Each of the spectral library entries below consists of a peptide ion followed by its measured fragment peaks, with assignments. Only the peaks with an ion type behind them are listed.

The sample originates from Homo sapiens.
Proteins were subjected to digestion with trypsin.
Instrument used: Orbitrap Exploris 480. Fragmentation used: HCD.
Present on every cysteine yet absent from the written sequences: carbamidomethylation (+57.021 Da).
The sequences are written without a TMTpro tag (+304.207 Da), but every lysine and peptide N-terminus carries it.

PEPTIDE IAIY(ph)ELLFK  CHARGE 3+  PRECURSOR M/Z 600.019
102.055:15 = immonium E
120.081:21 = immonium F
216.042:45 = immonium Y(ph)
233.165:7 = int(LF-CO)
261.160:2 = int(LF)
299.698:4 = y2++
305.215:7 = tag ion
345.084:3 = int(Y(ph)E-CO)
357.121:6 = int(IY(ph))
373.079:28 = int(Y(ph)E)
390.303:5 = a1
418.298:26 = b1
428.158:2 = int(AIY(ph))
451.319:56 = y1
486.163:10 = int(IY(ph)E)
489.335:46 = b2
557.199:2 = int(AIY(ph)E)
574.424:4 = a3
598.387:97 = y2
602.418:71 = b3
711.471:23 = y3
824.555:3 = y4
845.448:34 = b4
946.495:12 = a5
974.490:100 = b5
1059.579:6 = a6
1087.574:24 = b6
ID confidence: 0.99

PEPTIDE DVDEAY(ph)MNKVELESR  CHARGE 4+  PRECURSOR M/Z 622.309
102.055:40 = immonium E
104.053:21 = immonium M
136.075:6 = immonium Y
158.092:5 = y1-NH3
175.119:15 = y1
216.042:100 = immonium Y(ph)
245.077:7 = int(DE)
262.151:29 = y2
287.079:7 = int(AY(ph)-CO)
305.215:23 = tag ion
315.074:11 = int(AY(ph))
391.194:9 = y3
420.241:37 = b1
504.277:25 = y4
519.309:26 = b2
547.352:10 = int(NK)
582.850:7 = y7++
583.351:7 = y7++ isotope
615.310:7 = y5-H2O
633.320:31 = y5
634.337:52 = b3
639.871:21 = y8++
640.371:26 = y8++ isotope
705.391:12 = y9++
732.388:21 = y6
735.385:7 = a4
763.378:39 = b4
816.404:10 = b5-H2O
834.415:46 = b5
1077.446:7 = b6
1078.449:9 = b6 isotope
ID confidence: 0.99

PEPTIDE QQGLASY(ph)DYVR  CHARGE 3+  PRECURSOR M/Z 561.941
101.071:23 = immonium Q
136.075:8 = immonium Y
175.119:22 = y1
216.042:10 = immonium Y(ph)
303.074:11 = int(SY(ph)-CO)
305.215:14 = tag ion
331.069:9 = int(SY(ph))
405.278:7 = a1
433.272:48 = b1
437.250:25 = y3
441.673:14 = y6++
446.096:9 = int(SY(ph)D)
517.132:5 = int(ASY(ph)D)
533.336:5 = a2
552.278:20 = y4
601.326:15 = b3-NH3
618.352:100 = b3
703.440:9 = a4
731.437:16 = b4
795.306:33 = y5
882.338:57 = y6
935.365:16 = y7-H2O
953.375:82 = y7
1066.459:8 = y8
1123.480:6 = y9
ID confidence: 0.99

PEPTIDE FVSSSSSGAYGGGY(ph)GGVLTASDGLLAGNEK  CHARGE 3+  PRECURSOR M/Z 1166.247
120.081:13 = immonium F
136.075:22 = immonium Y
305.214:11 = tag ion
358.080:14 = int(GGY(ph))
415.101:22 = int(GGGY(ph))
451.319:34 = y1
452.282:20 = b1
551.351:28 = b2
580.362:22 = y2
694.405:20 = y3
751.426:100 = y4
812.445:18 = b5
822.462:86 = y5
899.477:23 = b6
935.546:35 = y6
986.511:16 = b7
1043.530:19 = b8
1105.652:21 = y8
1114.568:69 = b9
1220.679:11 = y9
1249.639:11 = a10
1277.631:48 = b10
1307.710:21 = y10
1334.653:12 = b11
1335.657:19 = b11 isotope
1378.748:12 = y11
1391.677:13 = b12
1479.795:15 = y12
ID confidence: 0.98